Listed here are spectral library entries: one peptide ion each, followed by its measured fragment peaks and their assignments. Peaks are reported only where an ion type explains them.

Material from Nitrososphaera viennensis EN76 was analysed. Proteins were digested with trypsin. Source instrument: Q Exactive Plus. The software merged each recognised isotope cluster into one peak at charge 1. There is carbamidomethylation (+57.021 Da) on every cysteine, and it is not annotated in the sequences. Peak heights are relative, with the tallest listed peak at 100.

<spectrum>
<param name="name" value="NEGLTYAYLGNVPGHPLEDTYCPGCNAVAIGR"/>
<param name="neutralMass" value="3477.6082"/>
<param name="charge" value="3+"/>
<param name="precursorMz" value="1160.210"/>
<masses>244.093 272.161 284.087 292.141 301.115 336.155 345.224 386.204 414.199 416.263 497.236 498.223 502.278 507.760 515.247 515.328 660.301 661.288 732.318 749.349 895.381 917.467 1006.457 1014.515 1174.548 1295.628 1337.610 1438.657 1553.693 1682.731 1874.856 1892.860 2183.997 2454.134 2801.309 3065.427</masses>
<heights>42 2 2 10 42 2 7 5 10 13 5 1 1 2 6 2 3 3 6 2 3 2 2 53 22 3 5 18 12 3 2 87 100 27 14 18</heights>
<ion>"b2+" "internal GLT" "b3-NH3+" "internal PGH" "b3+" "internal TYA" "y3+" "a4+" "b4+" "y4+" "b5-H2O+" "b5-NH3+" "internal PGHPL" "y10++" "b5+" "y5+" "b6-H2O+" "b6-NH3+" "b7-NH3+" "b7+" "b8-NH3+" "y9+" "y18-H2O++" "y10+" "y11+" "b12+" "y12+" "y13+" "y14+" "y15+" "y17-H2O+" "y17+" "y20+" "y23+" "y26+" "y28+"</ion>
</spectrum>
Confidence in the match: 99%

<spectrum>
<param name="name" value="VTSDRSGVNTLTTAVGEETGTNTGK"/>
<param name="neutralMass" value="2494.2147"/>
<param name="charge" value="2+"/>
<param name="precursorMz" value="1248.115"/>
<masses>204.135 288.118 305.182 419.225 520.273 559.287 577.294 678.345 703.336 807.389 993.450 1017.490 1092.515 1130.585 1163.559 1203.636 1231.633 1264.604 1365.636 1403.718 1474.797 1502.789 1688.842 1817.883 2093.049</masses>
<heights>6 24 28 20 10 4 36 38 4 9 100 7 25 35 7 4 21 8 20 28 23 62 17 22 19</heights>
<ion>"y2+" "internal ETG" "y3+" "y4+" "y5+" "b5+" "y6+" "y7+" "b7+" "y8+" "y10+" "b10+" "y11+" "b11+" "y12+" "a12+" "b12+" "y13+" "y14+" "b14+" "a15+" "b15+" "b17+" "b18+" "y21+"</ion>
</spectrum>
Confidence in the match: 99%

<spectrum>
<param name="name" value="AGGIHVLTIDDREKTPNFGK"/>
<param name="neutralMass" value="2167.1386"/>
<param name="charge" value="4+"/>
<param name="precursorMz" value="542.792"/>
<masses>186.123 204.133 209.140 237.134 281.653 308.171 351.202 365.193 408.234 436.226 535.297 538.792 562.297 624.000 653.823 731.419 1191.610 1732.920 2097.111</masses>
<heights>12 22 21 19 32 33 25 16 15 25 36 17 100 13 28 13 82 77 38</heights>
<ion>"y2-H2O+" "y2+" "internal HV-CO" "internal HV" "y5++" "internal GIH" "y3+" "internal GGIH" "a5+" "b5+" "b6+" "y9++" "y5+" "y16+++" "y11++" "b8-H2O+" "y10+" "y15+" "y19+"</ion>
</spectrum>
Confidence in the match: 99%

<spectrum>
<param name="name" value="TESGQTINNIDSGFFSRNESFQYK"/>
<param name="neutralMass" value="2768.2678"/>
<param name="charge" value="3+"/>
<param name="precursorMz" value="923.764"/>
<masses>203.103 213.087 228.134 229.094 230.113 231.097 273.119 310.176 318.130 342.175 357.141 374.166 392.180 420.222 438.237 485.202 503.210 585.306 586.241 604.261 653.319 672.335 699.322 856.393 1018.477 1158.552 1189.571 1270.087 1270.597 1288.593 1509.717 1596.741 1711.782 1824.850 1938.905 2052.939 2166.029 2267.068</masses>
<heights>62 3 3 6 2 60 16 33 15 3 5 16 11 6 5 5 7 4 3 8 3 14 2 22 3 2 3 11 25 2 2 49 12 9 18 100 45 64</heights>
<ion>"a2+" "b2-H2O+" "internal IN" "internal NN" "internal QT" "b2+" "internal SGQ" "y2+" "b3+" "internal INN" "b4-H2O+" "internal SGQT" "y6-H2O++" "y3-H2O+" "y3+" "b5-H2O+" "b5+" "y4+" "b6-H2O+" "b6+" "y10++" "y5+" "b7-H2O+" "y14++" "y17-NH3++" "y9+" "y20-NH3++" "y22++" "y22++ M+1" "y10-NH3+" "y12+" "y13+" "y14+" "y15+" "y16+" "y17+" "y18+" "y19+"</ion>
</spectrum>
Confidence in the match: 99%